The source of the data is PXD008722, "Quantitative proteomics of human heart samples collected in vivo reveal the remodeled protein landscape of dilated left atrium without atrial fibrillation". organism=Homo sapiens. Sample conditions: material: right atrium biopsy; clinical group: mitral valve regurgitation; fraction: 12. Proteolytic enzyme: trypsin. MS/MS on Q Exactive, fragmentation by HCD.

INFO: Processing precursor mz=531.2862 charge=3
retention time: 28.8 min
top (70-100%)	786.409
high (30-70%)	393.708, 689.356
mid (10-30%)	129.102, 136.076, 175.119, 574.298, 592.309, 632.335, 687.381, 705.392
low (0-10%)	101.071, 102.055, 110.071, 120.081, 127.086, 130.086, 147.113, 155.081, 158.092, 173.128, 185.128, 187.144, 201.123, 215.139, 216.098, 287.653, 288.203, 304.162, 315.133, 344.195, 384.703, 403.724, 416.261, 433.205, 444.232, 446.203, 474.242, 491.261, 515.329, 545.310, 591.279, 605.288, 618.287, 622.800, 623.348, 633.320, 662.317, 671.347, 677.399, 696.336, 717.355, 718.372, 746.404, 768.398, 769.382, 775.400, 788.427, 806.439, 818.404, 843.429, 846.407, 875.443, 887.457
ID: KSQFTITPGSEQIR [almost certain]
Modified residues: none | Chemical formula: C69H114N20O23 | Calculated monoisotopic mass: 1590.8366 Da | Share of listed intensity explained: 74% | From protein: Aconitate hydratase, mitochondrial (ACO2, Q99798) | Location: 411-424 | Species: Homo sapiens | Measured neutral mass: 1590.837 Da | Cleavage: one end was not made by the enzyme | Order not fixed by the main ion series: K1-Q3, S10-E11
Explained peaks:
  175.12 y1
  288.20 y2
  416.26 y3
  632.34 y5
  689.36 y6
  786.41 y7
  393.71 y7^2
  887.46 y8
  444.23 y8^2
  344.20 b3
  491.26 b4
  592.31 b5
  705.39 b6
  806.44 b7
  403.72 b7^2
  158.09 y1-NH3
  671.35 y6-H2O
  768.40 y7-H2O
  769.38 y7-NH3
  384.70 y7-H2O^2
  574.30 b5-H2O
  287.65 b5-H2O^2
  687.38 b6-H2O
  788.43 b7-H2O
  677.40 a6
  127.09 internal PG-CO
  155.08 internal PG
  187.14 internal TI-CO
  215.14 internal TI
  216.10 internal SQ
  101.07 immonium Q
  102.06 immonium E
  120.08 immonium F